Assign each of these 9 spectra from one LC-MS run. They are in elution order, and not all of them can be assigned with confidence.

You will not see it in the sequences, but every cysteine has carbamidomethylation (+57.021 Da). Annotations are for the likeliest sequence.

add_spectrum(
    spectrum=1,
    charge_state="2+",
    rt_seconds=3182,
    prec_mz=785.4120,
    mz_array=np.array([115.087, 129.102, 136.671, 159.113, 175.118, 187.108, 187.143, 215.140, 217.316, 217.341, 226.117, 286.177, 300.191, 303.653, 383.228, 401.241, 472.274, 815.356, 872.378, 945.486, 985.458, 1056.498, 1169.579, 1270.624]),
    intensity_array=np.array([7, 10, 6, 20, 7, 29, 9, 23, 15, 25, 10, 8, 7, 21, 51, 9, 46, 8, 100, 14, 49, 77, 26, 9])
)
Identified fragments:
175.118 → y1
815.356 → y7
872.378 → y8
985.458 → y9
1056.498 → y10
1169.579 → y11
1270.624 → y12
187.108 → b2
300.191 → b3
401.241 → b4
383.228 → b4-H2O
159.113 → a2
187.143 → internal LT-CO
215.140 → internal LT
286.177 → internal TIA
Candidates:
#1 SVLTIAIGCTGGQHR, near certain, 99%

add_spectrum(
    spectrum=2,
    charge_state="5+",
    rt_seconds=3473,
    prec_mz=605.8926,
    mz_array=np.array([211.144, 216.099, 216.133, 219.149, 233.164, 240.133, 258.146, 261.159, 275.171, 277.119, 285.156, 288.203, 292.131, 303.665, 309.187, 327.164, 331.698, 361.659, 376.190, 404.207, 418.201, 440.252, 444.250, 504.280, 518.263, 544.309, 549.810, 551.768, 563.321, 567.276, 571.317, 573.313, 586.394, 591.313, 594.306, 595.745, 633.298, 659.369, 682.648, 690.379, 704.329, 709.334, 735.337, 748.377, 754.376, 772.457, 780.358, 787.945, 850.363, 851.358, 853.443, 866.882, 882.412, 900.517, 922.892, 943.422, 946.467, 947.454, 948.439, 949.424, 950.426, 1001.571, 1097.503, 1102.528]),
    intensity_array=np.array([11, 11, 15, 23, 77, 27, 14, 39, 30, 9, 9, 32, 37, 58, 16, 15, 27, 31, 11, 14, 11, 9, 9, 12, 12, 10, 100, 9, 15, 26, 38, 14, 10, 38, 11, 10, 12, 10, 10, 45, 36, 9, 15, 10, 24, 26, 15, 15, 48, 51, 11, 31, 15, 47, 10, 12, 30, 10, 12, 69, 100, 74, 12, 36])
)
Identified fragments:
275.171 → y2
404.207 → y3
567.276 → y4
704.329 → y5
1102.528 → y9
551.768 → y9^2+
633.298 → y10^2+
866.882 → y14^2+
444.250 → b4
591.313 → b5
690.379 → b6
853.443 → b7
258.146 → y2-NH3
518.263 → b9-NH3^2+
563.321 → a5
504.280 → internal KEFV
Candidates:
#1 VSKEFVYQAIQHSDQYGVNQHYEKQ, very likely, 90%

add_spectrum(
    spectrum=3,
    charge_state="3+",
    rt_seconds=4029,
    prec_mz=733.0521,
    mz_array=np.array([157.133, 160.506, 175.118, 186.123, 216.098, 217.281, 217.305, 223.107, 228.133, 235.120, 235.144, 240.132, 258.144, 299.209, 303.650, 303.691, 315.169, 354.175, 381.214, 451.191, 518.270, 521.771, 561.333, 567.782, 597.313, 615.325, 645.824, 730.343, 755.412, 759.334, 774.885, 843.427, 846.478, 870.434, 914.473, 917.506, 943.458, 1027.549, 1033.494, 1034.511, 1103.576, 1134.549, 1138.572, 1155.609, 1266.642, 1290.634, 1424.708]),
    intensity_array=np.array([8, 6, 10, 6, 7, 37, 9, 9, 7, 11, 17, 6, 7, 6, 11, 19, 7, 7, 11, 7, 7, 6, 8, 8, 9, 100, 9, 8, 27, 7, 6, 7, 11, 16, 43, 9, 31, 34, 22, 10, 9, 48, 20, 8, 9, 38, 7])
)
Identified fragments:
381.214 → y3
518.270 → y4
615.325 → y5
730.343 → y6
843.427 → y7
914.473 → y8
1027.549 → y9
1155.609 → y10
943.458 → b9
521.771 → b10^2+
597.313 → y5-H2O
1138.572 → y10-NH3
1266.642 → b12-NH3
157.133 → a2
228.133 → internal VQ
235.120 → internal PH
Candidates:
#1 ALKIEGGCNVQLALDPHSFK, very likely, 90%

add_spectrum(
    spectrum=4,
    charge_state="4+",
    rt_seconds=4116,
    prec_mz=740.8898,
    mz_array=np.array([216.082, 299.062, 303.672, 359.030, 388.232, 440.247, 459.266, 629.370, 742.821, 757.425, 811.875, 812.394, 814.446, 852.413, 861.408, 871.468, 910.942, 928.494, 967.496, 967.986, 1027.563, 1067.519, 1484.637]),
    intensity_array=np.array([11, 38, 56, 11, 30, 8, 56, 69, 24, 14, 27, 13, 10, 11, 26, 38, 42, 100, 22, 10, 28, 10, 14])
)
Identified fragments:
388.232 → y4
459.266 → y5
629.370 → y7
757.425 → y9
814.446 → y10
871.468 → y11
928.494 → y12
1027.563 → y13
440.247 → b5
811.875 → b15^2+
861.408 → b16^2+
910.942 → b17^2+
852.413 → b16-H2O^2+
Candidates:
#1 APSALDKEDKTYSTDVVIVGGGGAGLAAAAR, very likely, 90%

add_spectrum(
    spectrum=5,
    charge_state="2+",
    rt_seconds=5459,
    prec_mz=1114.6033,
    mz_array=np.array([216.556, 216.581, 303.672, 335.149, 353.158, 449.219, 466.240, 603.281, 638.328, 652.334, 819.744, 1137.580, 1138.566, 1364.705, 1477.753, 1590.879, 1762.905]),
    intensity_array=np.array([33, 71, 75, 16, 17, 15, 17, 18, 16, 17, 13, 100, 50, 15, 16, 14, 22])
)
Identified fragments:
652.334 → y5
1137.580 → y10
1364.705 → y12
1590.879 → y14
353.158 → b3
466.240 → b4
638.328 → b6
335.149 → b3-H2O
449.219 → b4-NH3
Candidates:
#1 QSHLATILNIPTSSLNEYVK, very likely, 90%

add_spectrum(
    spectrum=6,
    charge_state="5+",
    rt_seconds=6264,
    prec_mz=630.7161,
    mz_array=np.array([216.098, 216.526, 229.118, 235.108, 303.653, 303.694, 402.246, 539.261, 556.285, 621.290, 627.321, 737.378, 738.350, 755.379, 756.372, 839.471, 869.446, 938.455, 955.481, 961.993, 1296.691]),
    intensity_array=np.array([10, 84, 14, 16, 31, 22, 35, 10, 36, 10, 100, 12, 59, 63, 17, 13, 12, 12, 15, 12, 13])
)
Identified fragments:
556.285 → y5
627.321 → y6
755.379 → y7
1296.691 → y12
539.261 → y5-NH3
738.350 → y7-NH3
216.098 → internal NT
229.118 → internal DI
Candidates:
#1 YKDFTENTDIVYGVHAVIESLQANTGHK, toss-up, 60%

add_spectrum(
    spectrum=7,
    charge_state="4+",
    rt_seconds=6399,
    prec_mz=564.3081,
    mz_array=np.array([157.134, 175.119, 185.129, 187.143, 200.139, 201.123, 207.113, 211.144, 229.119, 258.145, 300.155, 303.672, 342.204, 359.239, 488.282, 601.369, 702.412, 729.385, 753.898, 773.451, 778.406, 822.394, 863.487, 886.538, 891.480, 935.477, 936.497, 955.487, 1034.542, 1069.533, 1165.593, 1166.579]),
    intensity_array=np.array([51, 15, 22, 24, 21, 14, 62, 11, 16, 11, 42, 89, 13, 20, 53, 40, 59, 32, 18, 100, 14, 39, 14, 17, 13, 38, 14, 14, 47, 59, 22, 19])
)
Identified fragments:
175.119 → y1
359.239 → y3
488.282 → y4
601.369 → y5
702.412 → y6
773.451 → y7
886.538 → y8
955.487 → b10
1069.533 → b12
207.113 → a2
157.134 → internal AI-CO
185.129 → internal AI
201.123 → internal VE-CO
229.119 → internal VE
300.155 → internal VEA
Candidates:
#1 SFTGHLLGAAGGVEAIATIEAIR, very likely, 90%

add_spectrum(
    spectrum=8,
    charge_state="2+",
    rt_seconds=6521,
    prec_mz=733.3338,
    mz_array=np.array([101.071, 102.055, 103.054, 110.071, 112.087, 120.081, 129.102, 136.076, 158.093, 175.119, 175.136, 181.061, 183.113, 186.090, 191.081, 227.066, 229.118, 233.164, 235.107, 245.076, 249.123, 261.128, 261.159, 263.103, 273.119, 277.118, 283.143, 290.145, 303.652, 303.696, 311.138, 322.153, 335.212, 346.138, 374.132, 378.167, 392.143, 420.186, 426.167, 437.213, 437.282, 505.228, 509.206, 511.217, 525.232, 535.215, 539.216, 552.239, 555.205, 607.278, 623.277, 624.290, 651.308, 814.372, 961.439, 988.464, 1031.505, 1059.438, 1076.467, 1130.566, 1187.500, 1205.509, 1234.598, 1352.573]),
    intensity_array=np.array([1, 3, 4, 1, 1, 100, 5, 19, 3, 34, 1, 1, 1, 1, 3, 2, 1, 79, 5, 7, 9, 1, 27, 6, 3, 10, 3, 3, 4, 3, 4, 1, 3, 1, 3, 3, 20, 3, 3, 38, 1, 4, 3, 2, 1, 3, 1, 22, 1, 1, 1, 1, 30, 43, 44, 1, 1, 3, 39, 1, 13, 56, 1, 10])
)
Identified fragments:
175.119 → y1
290.145 → y2
437.213 → y3
552.239 → y4
651.308 → y5
814.372 → y6
961.439 → y7
1076.467 → y8
1205.509 → y9
1352.573 → y10
261.159 → b2
505.228 → b4
158.093 → y1-NH3
273.119 → y2-NH3
420.186 → y3-NH3
535.215 → y4-NH3
1059.438 → y8-NH3
1187.500 → y9-H2O
233.164 → a2
227.066 → internal ED-H2O
235.107 → internal DF-CO
245.076 → internal ED
249.123 → internal FE-CO
263.103 → internal DF
277.118 → internal FE
283.143 → internal FY-CO
311.138 → internal FY
374.132 → internal FED-H2O
378.167 → internal YVD
392.143 → internal FED
426.167 → internal DFY
525.232 → internal DFYV
539.216 → internal FEDF
555.205 → internal EDFY
102.055 → imm. E
112.087 → imm. R-NH3
120.081 → imm. F
136.076 → imm. Y
Candidates:
#1 LFEDFYVDFDR, near certain, 99%

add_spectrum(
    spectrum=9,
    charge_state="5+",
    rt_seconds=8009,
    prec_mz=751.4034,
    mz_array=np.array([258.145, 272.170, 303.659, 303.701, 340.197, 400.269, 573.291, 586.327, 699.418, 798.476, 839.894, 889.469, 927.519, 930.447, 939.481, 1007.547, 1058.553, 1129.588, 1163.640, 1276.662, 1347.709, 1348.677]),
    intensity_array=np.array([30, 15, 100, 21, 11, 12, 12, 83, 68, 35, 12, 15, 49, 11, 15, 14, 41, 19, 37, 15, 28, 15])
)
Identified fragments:
272.170 → y2
400.269 → y3
586.327 → y5
699.418 → y6
798.476 → y7
927.519 → y8
1058.553 → y9
1129.588 → y10
1276.662 → y11
1347.709 → y12
258.145 → b3
340.197 → internal PNK
Candidates:
#1 SIGVVFQDYKLLPNKTVFENIAFAMEVIGEKPR, very likely, 90%

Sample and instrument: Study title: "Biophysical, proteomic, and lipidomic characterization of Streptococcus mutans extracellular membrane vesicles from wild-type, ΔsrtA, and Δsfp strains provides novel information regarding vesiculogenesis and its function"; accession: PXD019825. Sample source (organism): Streptococcus mutans serotype C. Streptococcus mutans wild type and deletion mutants of sortase A and the 4'-phosphopantetheinyl transferase Sfp were compared. These runs are the proteomes of cytoplasmic membrane preparations from each strain. The design tests how the gene deletions change the membrane proteome. Sample conditions: material: cytoplasmic membrane; medium: Terleckyj defined medium; genotype: wild type. Digest: trypsin. Spectra were acquired on Q Exactive HF.